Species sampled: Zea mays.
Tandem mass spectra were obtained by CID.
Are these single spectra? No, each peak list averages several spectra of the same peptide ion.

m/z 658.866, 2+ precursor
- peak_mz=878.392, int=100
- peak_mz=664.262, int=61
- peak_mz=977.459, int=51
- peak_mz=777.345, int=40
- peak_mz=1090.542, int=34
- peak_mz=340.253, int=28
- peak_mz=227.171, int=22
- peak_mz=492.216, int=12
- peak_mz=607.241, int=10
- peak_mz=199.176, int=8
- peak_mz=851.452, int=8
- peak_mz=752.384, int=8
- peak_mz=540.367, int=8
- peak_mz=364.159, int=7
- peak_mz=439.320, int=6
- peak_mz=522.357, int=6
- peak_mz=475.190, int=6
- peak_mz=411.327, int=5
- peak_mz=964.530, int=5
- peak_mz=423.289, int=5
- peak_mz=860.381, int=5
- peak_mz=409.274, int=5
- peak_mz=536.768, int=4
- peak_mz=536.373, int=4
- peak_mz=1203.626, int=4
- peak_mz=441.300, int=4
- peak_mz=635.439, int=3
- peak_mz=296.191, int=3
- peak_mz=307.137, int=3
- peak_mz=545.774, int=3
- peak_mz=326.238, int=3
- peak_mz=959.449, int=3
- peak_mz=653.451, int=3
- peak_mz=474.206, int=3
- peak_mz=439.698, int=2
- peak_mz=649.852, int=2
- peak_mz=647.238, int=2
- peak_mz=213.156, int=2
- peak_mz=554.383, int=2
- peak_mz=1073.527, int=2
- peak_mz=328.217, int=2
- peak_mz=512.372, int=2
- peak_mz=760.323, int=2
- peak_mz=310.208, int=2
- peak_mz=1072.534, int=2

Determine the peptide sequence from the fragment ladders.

Precursor at m/z 658.866 and 2+, hence neutral mass 1315.717 Da.

The y ladder begins at 19.018 (water plus a proton) and is read from the C-terminus:
y ion 307.137: +288.119 = a gap that this step does not resolve
y ion 364.159: +57.022 = G
y ion 492.216: +128.057 = Q
y ion 607.241: +115.025 = D
y ion 664.262: +57.021 = G
y ion 777.345: +113.083 = L/I
y ion 878.392: +101.047 = T
y ion 977.459: +99.067 = V
y ion 1090.542: +113.083 = L/I
y ion 1203.626: +113.084 = L/I
Difference between MH+ and the last y ion: 113.10 = L/I

b ions in order from the N-terminus, measured from a proton (1.007):
b2 227.171: +226.164 = possibly L/I + L/I
b3 340.253: +113.082 = L/I
b4 439.320: +99.067 = V
b5 540.367: +101.047 = T
b6 653.451: +113.084 = L/I

Result: LLLVTLGDQG<gap 288.119>, incomplete where a mass is shown. L = Leu or Ile.

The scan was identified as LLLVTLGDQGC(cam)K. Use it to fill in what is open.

288.119: C(cam)K, 288.126 by calculation
The peptide's calculated mass is 1315.717 Da.

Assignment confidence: very strong, 99%
Matched peaks:
y8: 878.39
y6: 664.26
y9: 977.46
y7: 777.35
y10: 1090.54
b3: 340.25
b2: 227.17
y4: 492.22
y5: 607.24
a2: 199.18
b5: 540.37
y3: 364.16
b4: 439.32
b5-H2O: 522.36
y4-NH3: 475.19
a4: 411.33
y8-H2O: 860.38
y10-H2O^2+: 536.77
y11: 1203.63
b6-H2O: 635.44
y2: 307.14
y10^2+: 545.77
internal-LLV: 326.24
y9-H2O: 959.45
b6: 653.45
y4-H2O: 474.21
y8^2+: 439.70
precursor-H2O^2+: 649.85
y6-NH3: 647.24
internal-LV: 213.16
y10-NH3: 1073.53
a5: 512.37
y7-NH3: 760.32
y10-H2O: 1072.53